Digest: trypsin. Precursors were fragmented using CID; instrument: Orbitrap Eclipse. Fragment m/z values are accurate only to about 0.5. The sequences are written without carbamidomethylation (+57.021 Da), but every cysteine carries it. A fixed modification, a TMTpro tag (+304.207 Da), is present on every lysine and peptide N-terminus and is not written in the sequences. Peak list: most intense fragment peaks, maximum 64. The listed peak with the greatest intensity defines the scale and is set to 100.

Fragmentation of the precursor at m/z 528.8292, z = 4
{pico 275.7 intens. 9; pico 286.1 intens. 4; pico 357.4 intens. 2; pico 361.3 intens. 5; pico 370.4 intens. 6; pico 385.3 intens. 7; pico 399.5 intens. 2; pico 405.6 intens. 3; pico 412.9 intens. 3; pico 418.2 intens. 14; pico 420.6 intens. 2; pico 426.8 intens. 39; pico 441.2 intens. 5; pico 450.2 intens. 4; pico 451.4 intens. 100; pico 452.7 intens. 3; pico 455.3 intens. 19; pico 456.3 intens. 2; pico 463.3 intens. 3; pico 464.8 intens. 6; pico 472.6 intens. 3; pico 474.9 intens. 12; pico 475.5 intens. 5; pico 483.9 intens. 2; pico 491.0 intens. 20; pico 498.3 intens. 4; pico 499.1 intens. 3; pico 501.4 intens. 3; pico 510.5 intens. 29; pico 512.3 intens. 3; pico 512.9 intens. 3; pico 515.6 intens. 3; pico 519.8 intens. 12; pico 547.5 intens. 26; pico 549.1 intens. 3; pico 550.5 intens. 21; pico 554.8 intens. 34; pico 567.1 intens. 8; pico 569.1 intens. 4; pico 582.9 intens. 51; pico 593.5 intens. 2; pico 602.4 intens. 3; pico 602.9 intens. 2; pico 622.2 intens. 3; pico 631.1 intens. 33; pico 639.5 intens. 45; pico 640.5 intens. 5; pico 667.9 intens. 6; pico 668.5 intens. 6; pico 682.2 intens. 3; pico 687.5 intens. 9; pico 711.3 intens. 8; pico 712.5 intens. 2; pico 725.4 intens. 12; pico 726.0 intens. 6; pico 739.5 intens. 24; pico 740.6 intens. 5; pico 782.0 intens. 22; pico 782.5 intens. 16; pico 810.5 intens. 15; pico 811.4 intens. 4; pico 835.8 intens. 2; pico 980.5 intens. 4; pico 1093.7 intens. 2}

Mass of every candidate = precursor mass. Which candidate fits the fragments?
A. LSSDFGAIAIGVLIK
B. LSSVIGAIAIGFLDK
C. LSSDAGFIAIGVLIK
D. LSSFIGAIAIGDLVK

Best fit: D

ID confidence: almost certain, 99%
Peak annotations:
y1	451.4
y2	550.5
y2 2+	275.7
y5	835.8
y6 2+	474.9
y7 2+	510.5
y8 2+	567.1
y10 2+	631.1
y11 2+	687.5
b4	739.5
b6 2+	455.3
b7	980.5
b7 2+	491.0
b8	1093.7
b8 2+	547.5
b9 2+	582.9
b10 2+	639.5
b12 2+	725.4
b13 2+	782.0
b1 or y5 2+	418.2
b4 isotope	740.6